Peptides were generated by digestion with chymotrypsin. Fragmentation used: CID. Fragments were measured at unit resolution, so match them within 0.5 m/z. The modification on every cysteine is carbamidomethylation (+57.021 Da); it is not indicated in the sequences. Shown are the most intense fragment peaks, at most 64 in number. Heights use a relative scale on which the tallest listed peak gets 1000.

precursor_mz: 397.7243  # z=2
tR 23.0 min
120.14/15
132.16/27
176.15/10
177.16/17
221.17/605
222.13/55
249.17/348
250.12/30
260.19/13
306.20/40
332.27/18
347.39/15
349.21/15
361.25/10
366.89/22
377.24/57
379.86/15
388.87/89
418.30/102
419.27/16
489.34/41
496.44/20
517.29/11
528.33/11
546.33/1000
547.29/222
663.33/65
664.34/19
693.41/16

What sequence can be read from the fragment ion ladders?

The neutral mass of the precursor (m/z 397.7243, 2+) is 793.434 Da.

Here is the y series, read from the C-terminus and starting from water plus a proton (19.018):
y1 132.16: +113.14 = L/I
y2 260.19: +128.03 = K/Q
y3 361.25: +101.06 = T
y4 418.30: +57.05 = G
y5 489.34: +71.04 = A
y6 546.33: +56.99 = G
Taking the last y ion from MH+ leaves 248.11 = possibly F + T, or M(+15.99) + T (order not shown)

Series: b; read from: N-terminus; start: a proton (1.007):
b2 249.17: +248.16 = possibly F + T, or M(+15.99) + T (order not shown)
b3 306.20: +57.03 = G
b4 377.24: +71.04 = A
b? 663.33: +286.09 = an unresolved gap
From the end of the b ladder to the whole peptide (MH+, less water): 113.10 = L/I

What the steps support is [248.16]GAGT(K/Q)L; they leave the rest open. L stands for leucine or isoleucine, which have the same mass.

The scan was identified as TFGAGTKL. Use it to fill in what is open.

TF accounts for the 248.16 gap (calc. 248.116).
The whole peptide comes to 793.433 Da, against 793.434 measured.

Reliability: 99%
Peak annotations: F immonium (120.14); y1 (132.16); a2 (221.17); b2 (249.17); y2 (260.19); b3 (306.20); y3 (361.25); b4 (377.24); prec-H2O^2 (388.87); y4 (418.30); y4 M+1 (419.27); y5 (489.34); y6 (546.33); y6 M+1 (547.29); b7 (663.33); b7 M+1 (664.34)